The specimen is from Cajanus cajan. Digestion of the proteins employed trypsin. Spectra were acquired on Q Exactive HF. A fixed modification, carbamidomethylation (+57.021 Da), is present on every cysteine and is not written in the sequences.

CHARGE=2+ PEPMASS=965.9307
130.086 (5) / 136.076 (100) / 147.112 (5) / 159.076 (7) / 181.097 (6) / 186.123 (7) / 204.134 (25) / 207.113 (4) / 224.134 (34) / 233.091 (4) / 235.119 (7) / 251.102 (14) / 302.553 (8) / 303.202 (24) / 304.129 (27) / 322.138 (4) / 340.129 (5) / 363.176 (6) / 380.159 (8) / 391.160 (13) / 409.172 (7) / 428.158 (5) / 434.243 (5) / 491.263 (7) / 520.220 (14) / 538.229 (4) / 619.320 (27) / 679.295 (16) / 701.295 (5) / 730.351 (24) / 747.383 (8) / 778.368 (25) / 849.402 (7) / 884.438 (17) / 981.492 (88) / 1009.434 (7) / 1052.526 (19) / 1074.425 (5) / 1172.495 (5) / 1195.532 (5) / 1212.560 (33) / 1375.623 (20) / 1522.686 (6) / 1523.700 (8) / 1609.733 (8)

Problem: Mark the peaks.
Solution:
136.08	Imm-Y
981.49	y10
1212.56	y12
304.13	b3-H2O
619.32	y7
204.13	y2
303.20	y3
730.35	y8-NH3
1375.62	y13
1052.53	y11
884.44	y9
251.10	internal YS
391.16	b4-H2O
1609.73	y15
747.38	y8
1523.70	y14 iso1
409.17	b4
186.12	y2-H2O
159.08	b2
235.12	internal PH
491.26	y5
1522.69	y14
363.18	internal PHQ
1195.53	y12-NH3
701.30	b6-H2O
434.24	y4
130.09	y1-NH3
147.11	y1
538.23	b5-H2O
322.14	b3
233.09	internal YS-H2O

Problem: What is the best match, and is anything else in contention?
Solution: GTYSFYCAPHQGAGMVGK
Probability correct: 99%

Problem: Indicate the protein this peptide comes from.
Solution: Plastocyanin (KK1_019397, A0A151TCL1), residues 143 to 160.

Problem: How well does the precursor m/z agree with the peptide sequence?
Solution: With a calculated m/z of 965.9324, the error comes to -1.7 ppm.

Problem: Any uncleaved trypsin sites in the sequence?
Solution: Count: 0.

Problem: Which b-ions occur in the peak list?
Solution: b2, b3 and b4.